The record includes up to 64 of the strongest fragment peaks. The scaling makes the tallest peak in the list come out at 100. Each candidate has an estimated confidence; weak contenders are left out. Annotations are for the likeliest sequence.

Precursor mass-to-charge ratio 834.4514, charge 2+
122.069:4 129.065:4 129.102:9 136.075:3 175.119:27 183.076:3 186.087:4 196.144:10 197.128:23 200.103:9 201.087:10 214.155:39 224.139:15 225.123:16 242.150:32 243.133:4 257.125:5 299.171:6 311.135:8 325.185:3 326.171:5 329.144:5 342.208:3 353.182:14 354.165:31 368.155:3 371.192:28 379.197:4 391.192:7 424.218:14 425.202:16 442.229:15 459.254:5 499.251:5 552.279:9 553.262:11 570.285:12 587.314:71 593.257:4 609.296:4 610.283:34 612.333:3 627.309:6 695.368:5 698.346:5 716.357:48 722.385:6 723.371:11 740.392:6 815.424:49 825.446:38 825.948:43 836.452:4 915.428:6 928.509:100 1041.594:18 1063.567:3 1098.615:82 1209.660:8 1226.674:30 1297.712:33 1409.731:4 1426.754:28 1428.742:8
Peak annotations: 175.12 [y1], 183.08 [int(EA-H2O)], 186.09 [int(QG)], 197.13 [int(PV)], 200.10 [int(AQ)], 201.09 [int(EA)], 214.16 [a2], 224.14 [b2-H2O], 225.12 [b2-NH3], 242.15 [b2], 243.13 [int(LE)], 257.13 [int(AQG)], 299.17 [int(QGI)], 311.14 [int(EAQ-H2O)], 326.17 [int(VEP)], 329.14 [int(EAQ)], 353.18 [b3-H2O], 354.17 [b3-NH3], 371.19 [b3], 391.19 [y3], 424.22 [b4-H2O], 425.20 [b4-NH3], 442.23 [b4], 552.28 [b5-H2O], 553.26 [b5-NH3], 570.29 [b5], 587.31 [y5], 609.30 [b6-H2O], 610.28 [b6-NH3], 627.31 [b6], 698.35 [y6-H2O], 716.36 [y6], 722.39 [b7-H2O], 723.37 [b7-NH3], 740.39 [b7], 815.42 [y7], 825.45 [precursor-H2O²⁺], 825.95 [precursor-H2O²⁺ M+1], 836.45 [b8-NH3], 928.51 [y8], 1041.59 [y9], 1063.57 [b10-H2O], 1098.62 [y10], 1226.67 [y11], 1297.71 [y12], 1409.73 [y13-NH3], 1426.75 [y13]
Match: QLEAQGILVEPVTDR
Conf.: confident
Chemical formula: C72H122N20O25; Species: Paracoccus denitrificans; Precursor neutral mass: 1666.888 Da

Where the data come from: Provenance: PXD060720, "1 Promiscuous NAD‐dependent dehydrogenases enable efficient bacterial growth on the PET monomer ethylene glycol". The sample comes from Paracoccus denitrificans SD1. Conditions of this sample: material: cells. Protease: trypsin. Spectra were recorded on Orbitrap Exploris 480 using HCD fragmentation.